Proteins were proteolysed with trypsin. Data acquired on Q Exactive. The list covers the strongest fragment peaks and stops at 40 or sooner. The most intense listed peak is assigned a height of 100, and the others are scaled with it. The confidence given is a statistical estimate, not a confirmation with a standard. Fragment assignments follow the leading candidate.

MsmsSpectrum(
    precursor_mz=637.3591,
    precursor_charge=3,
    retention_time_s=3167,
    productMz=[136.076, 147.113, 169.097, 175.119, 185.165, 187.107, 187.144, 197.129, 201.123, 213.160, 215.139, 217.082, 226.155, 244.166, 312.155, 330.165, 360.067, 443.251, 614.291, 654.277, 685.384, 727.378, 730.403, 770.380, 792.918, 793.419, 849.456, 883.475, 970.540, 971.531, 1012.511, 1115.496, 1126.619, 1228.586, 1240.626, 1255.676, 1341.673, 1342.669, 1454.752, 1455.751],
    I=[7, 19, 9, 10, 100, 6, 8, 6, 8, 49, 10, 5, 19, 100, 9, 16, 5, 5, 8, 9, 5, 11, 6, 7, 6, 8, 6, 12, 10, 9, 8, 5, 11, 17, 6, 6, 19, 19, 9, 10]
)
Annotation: {"y1": 147.113, "y2": 244.166, "y8": 970.540, "y10": 1126.619, "y11": 1255.676, "y14(2+)": 792.918, "y15(2+)": 849.456, "b2": 213.160, "y2-H2O": 226.155, "a2": 185.165, "VS-H2O internal": 169.097, "VS internal": 187.107, "IT-CO internal": 187.144, "IT-H2O internal": 197.129, "IT internal": 215.139, "TD internal": 217.082, "ITD-H2O internal": 312.155, "ITD internal": 330.165, "ITDL internal": 443.251, "y14(2+) iso1": 793.419}
Call: LVITDLEGVSHEFLIPK
Confidence: highly likely, 90%
Lower-ranked matches: -
Intensity explained: 68%
Cleavages seen: 7 of 16
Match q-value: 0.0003
Precursor neutral mass: 1909.055 Da
Order not shown by the fragments: L1-V2, T4-L6, G8-V9, S10-I15